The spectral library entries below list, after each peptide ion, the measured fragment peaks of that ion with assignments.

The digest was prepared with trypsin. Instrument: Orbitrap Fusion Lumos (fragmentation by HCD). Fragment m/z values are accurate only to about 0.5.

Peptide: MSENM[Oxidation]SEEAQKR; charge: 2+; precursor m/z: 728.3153
mz[175.2] = 23 <y1>
mz[306.2] = 27
mz[491.3] = 33
mz[492.2] = 20
mz[502.3] = 35 <y4>
mz[506.5] = 21
mz[515.4] = 28
mz[523.0] = 39
mz[535.5] = 33
mz[536.7] = 37
mz[547.6] = 20
mz[551.1] = 28
mz[555.2] = 92
mz[556.2] = 28
mz[557.8] = 22
mz[568.9] = 24
mz[574.1] = 24
mz[579.2] = 25
mz[581.2] = 35 <a5>
mz[582.7] = 23
mz[585.3] = 30
mz[587.4] = 24
mz[589.3] = 26
mz[591.3] = 30 <b5-H2O>
mz[592.2] = 42 <b5-NH3>
mz[595.9] = 26
mz[598.5] = 23
mz[602.1] = 23
mz[604.5] = 22
mz[613.0] = 23
mz[615.1] = 51
mz[616.1] = 31
mz[619.5] = 37 <y10^2>
mz[620.4] = 20
mz[630.3] = 25
mz[631.4] = 45 <y5>
mz[632.8] = 27
mz[635.7] = 37
mz[640.7] = 26
mz[642.5] = 20
mz[651.6] = 27
mz[652.4] = 25
mz[653.3] = 27
mz[662.9] = 54 <y11^2>
mz[664.3] = 34
mz[667.9] = 39
mz[680.3] = 41
mz[684.4] = 23
mz[687.8] = 32
mz[692.4] = 49
mz[695.5] = 23
mz[696.5] = 100
mz[698.2] = 29
mz[700.3] = 27
mz[710.5] = 81
mz[711.5] = 51
mz[719.7] = 47 <parent-H2O^2>
mz[720.5] = 27
mz[760.6] = 32 <y6>
mz[764.4] = 20
mz[847.5] = 55 <y7>
mz[994.6] = 22 <y8>
mz[1044.6] = 24
mz[1108.6] = 20 <y9>
Estimated probability: 0.99

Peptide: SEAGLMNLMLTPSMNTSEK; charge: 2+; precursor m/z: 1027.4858
mz[217.0] = 7 <b2>
mz[327.2] = 12 <b4-H2O>
mz[345.1] = 10 <b4>
mz[356.2] = 8
mz[359.3] = 10
mz[430.3] = 15 <a5>
mz[440.1] = 12 <b5-H2O>
mz[458.3] = 15 <b5>
mz[496.2] = 7
mz[512.2] = 7
mz[555.3] = 8
mz[562.5] = 6
mz[571.4] = 7 <b6-H2O>
mz[578.3] = 11 <y5>
mz[589.2] = 6 <b6>
mz[600.4] = 7
mz[629.2] = 6
mz[642.3] = 10
mz[653.7] = 6
mz[658.5] = 8
mz[659.5] = 7
mz[668.5] = 10
mz[683.4] = 8
mz[685.1] = 9
mz[686.4] = 17 <b7-NH3>
mz[687.2] = 6 <b7-NH3+i>
mz[709.4] = 8 <y6>
mz[712.3] = 7
mz[722.8] = 7
mz[729.5] = 7
mz[730.5] = 9
mz[745.5] = 7
mz[747.2] = 10
mz[760.7] = 6
mz[766.8] = 6
mz[796.3] = 9 <y7>
mz[798.3] = 7 <b8-H2O>
mz[799.4] = 7
mz[816.5] = 11 <b8>
mz[817.5] = 10
mz[845.4] = 6
mz[875.3] = 9
mz[883.5] = 6
mz[893.4] = 100 <y8>
mz[894.5] = 31 <y8+i>
mz[943.9] = 8
mz[976.4] = 6 <y9-H2O>
mz[977.4] = 8 <y9-NH3>
mz[994.5] = 62 <y9>
mz[995.5] = 24 <y9+i>
mz[1010.1] = 6
mz[1018.8] = 6
mz[1089.5] = 8 <y10-H2O>
mz[1107.6] = 43 <y10>
mz[1108.6] = 15 <y10+i>
mz[1238.7] = 50 <y11>
mz[1239.6] = 32 <y11+i>
mz[1240.4] = 6
mz[1351.7] = 22 <y12>
mz[1352.6] = 11 <y12+i>
mz[1465.7] = 24 <y13>
mz[1466.8] = 17 <y13+i>
mz[1596.9] = 13 <y14>
mz[1597.8] = 16 <y14+i>
Estimated probability: 0.99

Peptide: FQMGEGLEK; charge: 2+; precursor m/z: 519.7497
mz[165.1] = 31
mz[166.1] = 2
mz[167.1] = 2
mz[186.1] = 2
mz[187.1] = 2
mz[215.1] = 1
mz[231.2] = 1
mz[240.2] = 2
mz[242.1] = 5
mz[243.1] = 2
mz[244.1] = 5
mz[248.2] = 3 <a2>
mz[258.2] = 5
mz[259.1] = 15 <b2-NH3>
mz[260.1] = 2
mz[276.2] = 40 <y2 or b2>
mz[277.1] = 5
mz[300.2] = 2
mz[318.1] = 1
mz[329.3] = 2
mz[357.2] = 3
mz[375.1] = 3
mz[389.3] = 3
mz[407.2] = 1
mz[412.3] = 1
mz[428.5] = 1
mz[429.2] = 2
mz[437.4] = 18 <y8-H2O^2>
mz[438.2] = 1
mz[446.3] = 16 <y4>
mz[447.3] = 3
mz[458.3] = 1
mz[460.3] = 5
mz[468.3] = 1
mz[486.2] = 6
mz[487.2] = 2
mz[488.3] = 3
mz[502.6] = 3
mz[511.5] = 4
mz[541.2] = 1
mz[571.3] = 2
mz[575.4] = 5
mz[576.3] = 1
mz[589.4] = 2
mz[599.3] = 3
mz[614.4] = 2
mz[617.3] = 3
mz[618.3] = 1
mz[632.4] = 37 <y6>
mz[633.3] = 11
mz[727.4] = 1
mz[728.3] = 1
mz[745.4] = 4
mz[746.4] = 1
mz[763.4] = 100 <y7>
mz[764.4] = 45 <y7+i>
mz[765.5] = 1
mz[856.5] = 1
mz[873.5] = 2 <y8-H2O>
mz[874.4] = 30 <b8-H2O or y8-NH3>
mz[875.4] = 13
mz[876.3] = 1
mz[891.5] = 7 <y8>
mz[892.5] = 3 <b8>
Estimated probability: 0.99

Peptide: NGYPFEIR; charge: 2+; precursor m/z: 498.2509
mz[172.0] = 14 <b2>
mz[173.0] = 3
mz[175.2] = 4 <y1>
mz[187.1] = 3
mz[201.1] = 3
mz[215.2] = 3
mz[217.2] = 3
mz[233.2] = 4
mz[234.2] = 3
mz[243.2] = 2
mz[262.1] = 3
mz[273.1] = 2
mz[276.1] = 6
mz[277.0] = 3
mz[280.1] = 2
mz[284.3] = 2
mz[288.2] = 12 <y2>
mz[289.2] = 3
mz[290.1] = 4
mz[307.2] = 2 <a3>
mz[310.1] = 3
mz[314.3] = 4
mz[317.2] = 3 <b3-H2O>
mz[318.1] = 6 <b3-NH3>
mz[331.3] = 22 <y5^2>
mz[333.2] = 4
mz[335.2] = 21 <b3>
mz[336.1] = 4
mz[367.2] = 4
mz[368.2] = 5
mz[374.2] = 4
mz[375.5] = 4
mz[382.1] = 3
mz[385.3] = 4
mz[398.4] = 2
mz[400.2] = 2 <y3-NH3>
mz[401.2] = 3
mz[406.2] = 2
mz[412.5] = 3
mz[417.2] = 4
mz[452.2] = 3
mz[453.2] = 3
mz[462.3] = 3
mz[471.2] = 4
mz[480.3] = 9
mz[481.3] = 5
mz[488.8] = 3
mz[489.8] = 3
mz[539.2] = 2
mz[564.4] = 8 <y4>
mz[565.4] = 4 <y4+i>
mz[589.3] = 2
mz[627.5] = 10
mz[644.3] = 5
mz[661.5] = 100 <y5>
mz[662.4] = 35 <y5+i>
mz[698.4] = 3
mz[750.5] = 3
mz[753.5] = 2
mz[824.4] = 5 <y6>
mz[881.5] = 4 <y7>
mz[882.5] = 4
mz[891.5] = 3
mz[892.4] = 4
Estimated probability: 0.99

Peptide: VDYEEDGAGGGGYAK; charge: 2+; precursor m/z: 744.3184
mz[202.1] = 16
mz[215.1] = 29 <b2>
mz[218.2] = 18 <y2>
mz[242.2] = 22
mz[244.1] = 16
mz[251.2] = 25
mz[265.1] = 28
mz[279.0] = 15
mz[293.1] = 53
mz[294.2] = 26
mz[333.2] = 18
mz[356.2] = 28
mz[365.2] = 20
mz[370.2] = 21
mz[371.2] = 25
mz[378.2] = 26 <b3>
mz[381.2] = 51 <y3>
mz[413.2] = 19
mz[433.2] = 29
mz[434.2] = 22
mz[435.2] = 28
mz[438.2] = 20 <y4>
mz[447.2] = 16
mz[483.4] = 27
mz[484.3] = 20
mz[485.3] = 16
mz[486.3] = 21
mz[495.3] = 18 <y5>
mz[503.3] = 21
mz[537.3] = 21
mz[544.3] = 38
mz[552.3] = 35 <y6>
mz[553.3] = 15 <y6+i>
mz[554.3] = 23
mz[561.3] = 20
mz[571.4] = 32
mz[581.4] = 15
mz[582.3] = 18
mz[599.3] = 42
mz[609.3] = 89 <y7>
mz[610.4] = 30 <y7+i>
mz[612.4] = 43
mz[616.3] = 17
mz[680.4] = 39 <y8>
mz[681.3] = 18 <y8+i>
mz[701.5] = 18
mz[709.3] = 16
mz[710.3] = 16
mz[726.4] = 34
mz[727.4] = 87
mz[728.5] = 68
mz[737.4] = 100 <y9>
mz[738.4] = 44 <y9+i>
mz[852.5] = 80 <y10>
mz[853.4] = 46 <y10+i>
mz[963.4] = 27
mz[964.4] = 26
mz[981.5] = 100 <y11>
mz[982.5] = 56 <y11+i>
mz[1092.6] = 20
mz[1110.5] = 59 <y12>
mz[1111.5] = 33 <y12+i>
mz[1273.5] = 31 <y13>
mz[1388.7] = 19 <y14>
Estimated probability: 0.99

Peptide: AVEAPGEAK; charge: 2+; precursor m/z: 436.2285
mz[155.1] = 6
mz[169.0] = 3
mz[170.4] = 3
mz[171.1] = 31 <b2>
mz[172.1] = 2
mz[173.1] = 3
mz[183.1] = 2
mz[187.1] = 3
mz[200.2] = 3 <y2-H2O>
mz[201.2] = 7 <y2-NH3>
mz[218.2] = 21 <y2>
mz[219.1] = 4
mz[229.1] = 5
mz[251.2] = 17 <y5^2>
mz[256.2] = 3
mz[258.2] = 4
mz[283.3] = 2
mz[284.2] = 18
mz[285.2] = 3
mz[300.2] = 11 <b3>
mz[327.2] = 3
mz[329.2] = 3 <y3-H2O>
mz[331.3] = 4
mz[347.2] = 4 <y3>
mz[355.2] = 24
mz[356.2] = 4
mz[371.3] = 2 <b4>
mz[373.2] = 5
mz[395.2] = 3
mz[398.5] = 4
mz[402.3] = 5
mz[403.6] = 6
mz[404.3] = 9 <y4>
mz[407.4] = 4
mz[408.2] = 3
mz[426.3] = 10
mz[427.2] = 3
mz[466.2] = 4
mz[483.3] = 8 <y5-H2O>
mz[484.3] = 5
mz[501.3] = 100 <y5>
mz[502.3] = 27 <y5+i>
mz[522.3] = 3
mz[531.3] = 2
mz[540.3] = 5
mz[554.3] = 3 <y6-H2O>
mz[555.4] = 4 <y6-NH3>
mz[572.4] = 33 <y6>
mz[573.3] = 16 <y6+i>
mz[588.4] = 4
mz[624.3] = 4
mz[625.4] = 3
mz[645.4] = 4
mz[653.3] = 3
mz[683.4] = 23 <y7-H2O>
mz[684.4] = 9
mz[701.4] = 72 <y7>
mz[702.4] = 29 <y7+i>
mz[703.3] = 2
mz[733.4] = 3
mz[756.5] = 11
mz[757.5] = 5
mz[773.4] = 4
mz[800.4] = 2 <y8>
Estimated probability: 0.99